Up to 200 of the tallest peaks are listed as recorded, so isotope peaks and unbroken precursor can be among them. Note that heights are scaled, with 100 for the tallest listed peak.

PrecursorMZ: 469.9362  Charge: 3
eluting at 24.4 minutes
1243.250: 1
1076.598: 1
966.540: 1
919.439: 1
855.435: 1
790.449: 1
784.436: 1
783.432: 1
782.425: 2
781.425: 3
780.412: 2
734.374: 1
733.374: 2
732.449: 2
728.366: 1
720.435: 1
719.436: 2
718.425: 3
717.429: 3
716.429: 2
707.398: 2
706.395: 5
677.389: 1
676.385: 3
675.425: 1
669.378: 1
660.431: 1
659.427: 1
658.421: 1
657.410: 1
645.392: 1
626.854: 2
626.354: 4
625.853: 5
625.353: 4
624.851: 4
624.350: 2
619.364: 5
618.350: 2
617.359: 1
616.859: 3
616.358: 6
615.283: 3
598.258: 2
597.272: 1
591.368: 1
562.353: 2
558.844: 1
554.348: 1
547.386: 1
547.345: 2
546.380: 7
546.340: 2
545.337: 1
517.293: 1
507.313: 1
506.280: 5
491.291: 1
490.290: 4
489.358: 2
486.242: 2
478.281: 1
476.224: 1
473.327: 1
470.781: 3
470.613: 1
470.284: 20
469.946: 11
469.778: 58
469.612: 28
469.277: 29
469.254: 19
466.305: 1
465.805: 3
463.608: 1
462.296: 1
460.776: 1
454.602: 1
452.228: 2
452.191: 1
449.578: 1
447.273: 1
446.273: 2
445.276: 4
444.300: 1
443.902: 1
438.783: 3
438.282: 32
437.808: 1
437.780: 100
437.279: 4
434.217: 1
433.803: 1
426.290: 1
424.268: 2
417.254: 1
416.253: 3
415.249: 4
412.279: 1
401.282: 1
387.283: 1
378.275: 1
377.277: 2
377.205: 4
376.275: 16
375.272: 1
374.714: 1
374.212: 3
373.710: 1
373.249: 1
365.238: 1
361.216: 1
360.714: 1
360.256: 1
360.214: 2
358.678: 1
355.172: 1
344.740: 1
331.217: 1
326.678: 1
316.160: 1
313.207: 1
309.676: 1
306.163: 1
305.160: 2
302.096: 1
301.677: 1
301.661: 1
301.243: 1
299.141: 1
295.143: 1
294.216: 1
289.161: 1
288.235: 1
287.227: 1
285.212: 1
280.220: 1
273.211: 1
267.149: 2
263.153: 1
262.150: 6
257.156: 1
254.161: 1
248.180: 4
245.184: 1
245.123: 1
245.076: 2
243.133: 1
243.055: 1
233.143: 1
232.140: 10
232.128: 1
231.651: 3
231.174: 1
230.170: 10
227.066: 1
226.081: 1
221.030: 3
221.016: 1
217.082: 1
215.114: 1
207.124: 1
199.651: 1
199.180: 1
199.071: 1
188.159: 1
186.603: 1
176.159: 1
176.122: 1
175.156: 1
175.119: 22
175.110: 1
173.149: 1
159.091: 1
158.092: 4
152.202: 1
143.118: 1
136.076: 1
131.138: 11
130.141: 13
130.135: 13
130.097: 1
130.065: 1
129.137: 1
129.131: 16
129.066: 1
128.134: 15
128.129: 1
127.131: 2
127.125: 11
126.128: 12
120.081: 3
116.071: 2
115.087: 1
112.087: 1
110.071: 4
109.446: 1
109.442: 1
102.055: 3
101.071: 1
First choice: (tmt)-M(ox)IQDEGLK(tmt), probability 90%
Chemical formula: C55[13C]8H108N12[15N]2O19S | Calculated monoisotopic mass: 1406.7845 Da | Backbone bonds with an ion: 7 of 7 | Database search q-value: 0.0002 | Protein: Nucleoside diphosphate kinase (ndk, A0A6P1ZEC6) | Location: 25-32 | Protein's organism: Oceanidesulfovibrio marinus | Precursor neutral mass: 1406.787 Da
Fragment matches:
101.071	immonium Q
102.055	immonium E
126.128	reporter
127.125	reporter
127.131	reporter
128.129	reporter
128.134	reporter
129.131	reporter
129.137	reporter
130.135	reporter
130.141	reporter
131.138	reporter
230.170	cleaved tag
231.174	cleaved tag isotope
245.184	y2²⁺
376.275	y1
377.205	b1
377.277	y1 isotope
426.290	b2-CH4SO
462.296	a2
489.358	y2
490.290	b2
491.291	b2 isotope
546.380	y3
547.386	y3 isotope
554.348	b3-CH4SO
618.350	b3
657.410	y4-H2O
669.378	b4-CH4SO
675.425	y4
733.374	b4
734.374	b4 isotope
790.449	y5
855.435	b6-CH4SO
919.439	b6

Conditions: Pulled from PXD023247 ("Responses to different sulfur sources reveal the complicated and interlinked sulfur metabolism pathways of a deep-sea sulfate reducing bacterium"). The sample was sourced from Oceanidesulfovibrio marinus. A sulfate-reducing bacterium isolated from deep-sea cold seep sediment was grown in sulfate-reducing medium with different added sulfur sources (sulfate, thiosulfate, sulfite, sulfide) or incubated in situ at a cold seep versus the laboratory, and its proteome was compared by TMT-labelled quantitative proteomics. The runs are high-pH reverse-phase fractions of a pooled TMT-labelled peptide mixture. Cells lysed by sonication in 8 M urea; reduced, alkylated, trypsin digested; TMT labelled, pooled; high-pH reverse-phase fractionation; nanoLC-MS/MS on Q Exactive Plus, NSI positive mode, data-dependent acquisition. Experimental condition: run type: fraction series; strain: CS1; material: cells. Peptides were generated by digestion with trypsin. For these measurements the instrument was Q Exactive Plus and fragmentation was done by HCD.